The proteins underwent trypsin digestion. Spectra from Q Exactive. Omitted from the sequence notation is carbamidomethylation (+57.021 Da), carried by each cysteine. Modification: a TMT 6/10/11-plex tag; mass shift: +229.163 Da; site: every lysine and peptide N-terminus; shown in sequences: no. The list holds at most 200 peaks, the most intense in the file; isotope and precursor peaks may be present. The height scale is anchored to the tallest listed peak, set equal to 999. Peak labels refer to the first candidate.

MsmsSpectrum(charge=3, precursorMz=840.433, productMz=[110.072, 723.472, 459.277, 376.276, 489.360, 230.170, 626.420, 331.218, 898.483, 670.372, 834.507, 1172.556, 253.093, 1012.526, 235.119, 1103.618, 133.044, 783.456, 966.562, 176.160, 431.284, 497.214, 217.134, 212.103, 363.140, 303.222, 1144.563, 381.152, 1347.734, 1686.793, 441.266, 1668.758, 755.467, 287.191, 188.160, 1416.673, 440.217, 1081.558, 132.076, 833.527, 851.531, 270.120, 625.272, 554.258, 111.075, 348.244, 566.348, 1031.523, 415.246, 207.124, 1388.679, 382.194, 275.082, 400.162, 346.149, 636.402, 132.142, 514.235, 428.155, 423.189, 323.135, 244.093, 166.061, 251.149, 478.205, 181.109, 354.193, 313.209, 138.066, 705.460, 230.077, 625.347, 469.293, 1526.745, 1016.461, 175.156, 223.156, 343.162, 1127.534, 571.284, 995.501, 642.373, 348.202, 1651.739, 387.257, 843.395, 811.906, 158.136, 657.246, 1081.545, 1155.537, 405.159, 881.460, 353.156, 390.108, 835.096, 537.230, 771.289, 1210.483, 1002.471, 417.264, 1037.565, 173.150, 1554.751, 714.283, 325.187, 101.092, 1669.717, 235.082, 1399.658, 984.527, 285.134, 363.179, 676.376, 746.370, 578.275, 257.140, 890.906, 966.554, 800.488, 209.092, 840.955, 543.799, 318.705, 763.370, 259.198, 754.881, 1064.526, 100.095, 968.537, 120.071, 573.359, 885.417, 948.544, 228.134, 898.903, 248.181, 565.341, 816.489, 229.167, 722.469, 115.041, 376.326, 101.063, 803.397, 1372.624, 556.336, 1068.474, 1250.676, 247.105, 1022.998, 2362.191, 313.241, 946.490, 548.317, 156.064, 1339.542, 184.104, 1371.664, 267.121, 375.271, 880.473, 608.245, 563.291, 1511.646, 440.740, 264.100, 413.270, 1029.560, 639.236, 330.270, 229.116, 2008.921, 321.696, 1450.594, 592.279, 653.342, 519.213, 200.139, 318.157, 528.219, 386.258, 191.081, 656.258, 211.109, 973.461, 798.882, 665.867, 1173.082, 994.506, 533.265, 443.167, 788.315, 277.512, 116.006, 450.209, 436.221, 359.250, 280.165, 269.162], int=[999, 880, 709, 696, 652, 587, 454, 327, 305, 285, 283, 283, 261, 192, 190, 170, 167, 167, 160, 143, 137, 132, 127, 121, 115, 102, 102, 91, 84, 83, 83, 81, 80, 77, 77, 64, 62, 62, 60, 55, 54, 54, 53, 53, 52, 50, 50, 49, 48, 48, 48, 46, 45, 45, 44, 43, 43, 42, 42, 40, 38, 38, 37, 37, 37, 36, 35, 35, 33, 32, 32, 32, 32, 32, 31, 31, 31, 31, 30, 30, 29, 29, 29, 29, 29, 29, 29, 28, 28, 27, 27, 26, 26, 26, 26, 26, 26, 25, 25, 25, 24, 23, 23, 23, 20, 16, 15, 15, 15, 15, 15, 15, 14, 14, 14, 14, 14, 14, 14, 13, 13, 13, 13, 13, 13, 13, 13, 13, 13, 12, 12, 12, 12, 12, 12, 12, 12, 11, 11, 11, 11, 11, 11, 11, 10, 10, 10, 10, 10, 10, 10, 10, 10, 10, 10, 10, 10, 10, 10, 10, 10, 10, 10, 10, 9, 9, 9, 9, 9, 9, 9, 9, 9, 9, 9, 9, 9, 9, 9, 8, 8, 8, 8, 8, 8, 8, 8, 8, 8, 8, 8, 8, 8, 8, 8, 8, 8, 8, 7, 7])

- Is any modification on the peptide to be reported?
  No modifications to list.

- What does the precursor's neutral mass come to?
  2518.277 Da, where the mass equals 3 times (m/z − 1.00728).

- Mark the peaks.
  376.28 is y_1+ +K, 489.36 is y_2+ +L, 626.42 is y_3+ +H, 723.47 is y_4+ +P, 851.53 is y_5+ +Q, 966.56 is y_6+ +D, 1103.62 is y_7+ +H, 1250.68 is y_8+ +F, 1347.73 is y_9+ +P, 331.22 is b_1+ +T, 459.28 is b_2+ +Q, 670.37 is b_4+ +PN, 783.46 is b_5+ +L, 898.48 is b_6+ +D, 1012.53 is b_7+ +N, 1172.56 is b_8+ +C, 1416.67 is b_10+ +PF, 1668.76 is b_12+ +HD, 359.25 is y_1-NH3+, 705.46 is y_4-H2O+, 834.51 is y_5-NH3+, 948.54 is y_6-H2O+, 543.80 is y_7-NH3++, 441.27 is b_2-H2O+, 653.34 is b_4-NH3+, 880.47 is b_6-H2O+, 881.46 is b_6-NH3+, 995.50 is b_7-NH3+, 1155.54 is b_8-NH3+, 1399.66 is b_10-NH3+, 1651.74 is b_12-NH3+, 303.22 is a_1+, 431.28 is a_2+, 642.37 is a_4+, 755.47 is a_5+, 984.53 is a_7+, 1144.56 is a_8+, 1388.68 is a_10+, 200.14 is int NL-CO, 207.12 is int PH-CO, 212.10 is int PN, 223.16 is int HL-CO, 228.13 is int NL, 229.12 is int LD, 230.08 is int DN, 235.12 is int PH, 244.09 is int DQ, 251.15 is int HL, 253.09 is int HD, 257.14 is int FH-CO, 275.08 is int NC, 285.13 is int FH, 325.19 is int PNL, 343.16 is int NLD, 348.20 is int PHL, 363.18 is int QPH, 381.15 is int HDQ, 390.11 is int DNC, 400.16 is int FHD, 405.16 is int CPF, 440.22 is int PNLD, 478.21 is int HDQP, 497.21 is int PFHD, 528.22 is int FHDQ, 554.26 is int PNLDN, 625.27 is int PFHDQ, 714.28 is int PNLDNC, 110.07 is H immonium, 133.04 is C(cam) immonium, 230.17 is cleaved tag, 111.08 is H immonium iso1

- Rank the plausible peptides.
  TQPNLDNCPFHDQPHLK
How sure: confident

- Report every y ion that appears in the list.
  y1, y2, y3, y4, y5, y6, y7, y8 and y9.

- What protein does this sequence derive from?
  Cystatin-C (CST3, P01034), residues 102 to 118.

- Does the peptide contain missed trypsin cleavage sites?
  No missed cleavages.